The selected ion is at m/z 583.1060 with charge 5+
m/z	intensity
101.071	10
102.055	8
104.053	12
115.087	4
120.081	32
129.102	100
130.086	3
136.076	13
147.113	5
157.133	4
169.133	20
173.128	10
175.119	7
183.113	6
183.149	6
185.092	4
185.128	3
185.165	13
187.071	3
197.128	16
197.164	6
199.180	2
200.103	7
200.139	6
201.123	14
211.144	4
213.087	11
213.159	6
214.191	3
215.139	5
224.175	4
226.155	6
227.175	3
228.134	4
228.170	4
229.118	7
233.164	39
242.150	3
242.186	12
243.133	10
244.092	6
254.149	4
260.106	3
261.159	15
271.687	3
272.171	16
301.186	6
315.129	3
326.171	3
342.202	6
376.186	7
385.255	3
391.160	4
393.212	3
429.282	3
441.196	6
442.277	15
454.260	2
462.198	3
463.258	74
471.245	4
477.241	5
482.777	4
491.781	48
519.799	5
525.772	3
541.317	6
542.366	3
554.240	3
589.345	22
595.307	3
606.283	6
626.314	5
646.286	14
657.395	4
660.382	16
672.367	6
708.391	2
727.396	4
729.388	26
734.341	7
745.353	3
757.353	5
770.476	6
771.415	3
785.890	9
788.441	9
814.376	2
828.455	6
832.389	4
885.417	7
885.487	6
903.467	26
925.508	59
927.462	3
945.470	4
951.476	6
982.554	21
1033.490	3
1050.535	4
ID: VKGDMDVSLPKVEGDMQVPDLDIKGPK as its M+1 isotope
How sure: 90%
Modified residues: none | Elemental formula: C126H212N32O42S2 | Monoisotopic mass: 2909.4878 Da | Intensity explained: 30% | Bonds covered: 14 of 26 | Source protein: Neuroblast differentiation-associated protein AHNAK (AHNAK, Q09666) | Species: Homo sapiens | Order taken from the database: V1-K2, G3-D6, P10-D15, M16-Q17, P19-D20, G25-P26
Fragment matches: y1 (147.113), y3 (301.186), y4 (429.282), y5 (542.366), y5 2+ (271.687), y6 (657.395), y7 (770.476), y9 (982.554), y9 2+ (491.781), y10 2+ (541.317), b2 (228.170), b6 (646.286), b7 (745.353), b8 (832.389), b9 (945.470), b15 2+ (785.890), y1-H2O (129.102), y1-NH3 (130.086), y2-H2O (226.155), y9-H2O 2+ (482.777), b2-NH3 (211.144), b6-NH3 2+ (315.129), b8-H2O (814.376), b9-H2O (927.462), imm. Q (101.071), imm. E (102.055), imm. M (104.053)

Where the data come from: Sampled organism(s): Homo sapiens. Enzyme used for proteolysis: trypsin. Spectra were acquired by HCD fragmentation.